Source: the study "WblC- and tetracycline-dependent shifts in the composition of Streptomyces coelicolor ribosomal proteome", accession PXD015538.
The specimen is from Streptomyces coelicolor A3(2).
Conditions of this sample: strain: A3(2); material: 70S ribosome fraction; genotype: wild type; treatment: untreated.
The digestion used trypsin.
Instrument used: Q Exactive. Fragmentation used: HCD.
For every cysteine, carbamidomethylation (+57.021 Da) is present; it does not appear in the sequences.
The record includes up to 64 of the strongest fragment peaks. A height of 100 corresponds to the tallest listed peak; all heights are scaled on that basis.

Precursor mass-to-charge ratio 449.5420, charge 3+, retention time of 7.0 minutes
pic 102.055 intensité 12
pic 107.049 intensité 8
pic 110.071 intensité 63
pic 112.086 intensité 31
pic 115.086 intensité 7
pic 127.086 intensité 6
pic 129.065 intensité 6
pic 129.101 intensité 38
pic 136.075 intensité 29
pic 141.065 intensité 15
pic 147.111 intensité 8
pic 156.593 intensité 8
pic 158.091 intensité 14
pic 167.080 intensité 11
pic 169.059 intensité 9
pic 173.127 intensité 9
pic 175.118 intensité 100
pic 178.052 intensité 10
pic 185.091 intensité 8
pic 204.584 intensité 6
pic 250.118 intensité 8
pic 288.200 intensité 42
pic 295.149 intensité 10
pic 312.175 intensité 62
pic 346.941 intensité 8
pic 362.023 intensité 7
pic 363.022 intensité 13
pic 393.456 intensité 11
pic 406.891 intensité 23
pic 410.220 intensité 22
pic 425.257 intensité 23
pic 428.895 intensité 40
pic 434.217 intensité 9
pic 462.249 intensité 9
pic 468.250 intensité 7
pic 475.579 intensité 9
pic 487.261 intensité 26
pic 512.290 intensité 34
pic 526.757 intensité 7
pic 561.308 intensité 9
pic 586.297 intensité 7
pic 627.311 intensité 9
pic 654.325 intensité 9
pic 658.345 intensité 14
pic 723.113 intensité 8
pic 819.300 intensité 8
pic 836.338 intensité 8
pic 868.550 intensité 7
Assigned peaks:
175.118,y1
312.175,y2
156.593,y2(2+)
425.257,y3
512.290,y4
627.311,y5
434.217,b3
158.091,y1-NH3
295.149,y2-NH3
526.757,y9-NH3(2+)
250.118,a2
110.071,immonium H
112.086,immonium R-NH3
136.075,immonium Y
Possible peptides:
1. NYRNDGDSIHR | high
PTMs: none
Calculated monoisotopic mass: 1345.6123 Da
Mass error: -6.0 ppm
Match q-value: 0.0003
Protein: succinate dehydrogenase (SCO0923, Q9RCY7)
Position in protein: 96-106
Species: Streptomyces coelicolor